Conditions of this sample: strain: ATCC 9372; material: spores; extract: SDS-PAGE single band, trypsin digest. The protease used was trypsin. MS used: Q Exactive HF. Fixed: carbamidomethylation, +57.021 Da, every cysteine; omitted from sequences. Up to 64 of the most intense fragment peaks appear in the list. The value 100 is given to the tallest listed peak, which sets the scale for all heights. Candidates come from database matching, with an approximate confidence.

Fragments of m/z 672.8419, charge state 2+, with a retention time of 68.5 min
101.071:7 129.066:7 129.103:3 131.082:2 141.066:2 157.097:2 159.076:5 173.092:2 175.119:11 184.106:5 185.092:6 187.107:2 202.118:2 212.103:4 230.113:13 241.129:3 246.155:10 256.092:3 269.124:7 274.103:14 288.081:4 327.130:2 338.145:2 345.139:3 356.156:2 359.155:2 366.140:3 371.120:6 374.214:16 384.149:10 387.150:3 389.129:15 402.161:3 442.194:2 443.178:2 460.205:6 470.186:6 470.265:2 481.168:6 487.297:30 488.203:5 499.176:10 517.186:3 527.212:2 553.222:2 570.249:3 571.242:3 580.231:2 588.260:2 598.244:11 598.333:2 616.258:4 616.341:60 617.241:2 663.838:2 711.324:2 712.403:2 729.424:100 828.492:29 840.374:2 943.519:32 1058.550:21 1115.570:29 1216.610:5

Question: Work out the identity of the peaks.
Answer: 101.071: a2, 129.066: b2, 131.082: internal TG-CO, 141.066: internal TG-H2O, 159.076: internal TG, 173.092: internal AT, 175.119: y1, 202.118: a3, 212.103: b3-H2O, 230.113: b3, 246.155: y2, 256.092: internal TGD-H2O, 269.124: b4-H2O, 274.103: internal TGD, 288.081: internal GDD, 345.139: internal ATGD, 374.214: y3, 384.149: b5-H2O, 387.150: internal GDDV, 389.129: internal TGDD, 402.161: b5, 487.297: y4, 499.176: b6-H2O, 517.186: b6, 588.260: a7, 598.244: b7-H2O, 598.333: y5-H2O, 616.258: b7, 616.341: y5, 663.838: prec-H2O 2+, 711.324: b8-H2O, 712.403: y6-NH3, 729.424: y6, 828.492: y7, 840.374: b9-H2O, 943.519: y8, 1058.550: y9, 1115.570: y10, 1216.610: y11

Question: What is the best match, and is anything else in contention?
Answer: GATGDDVIELQAR, 0.99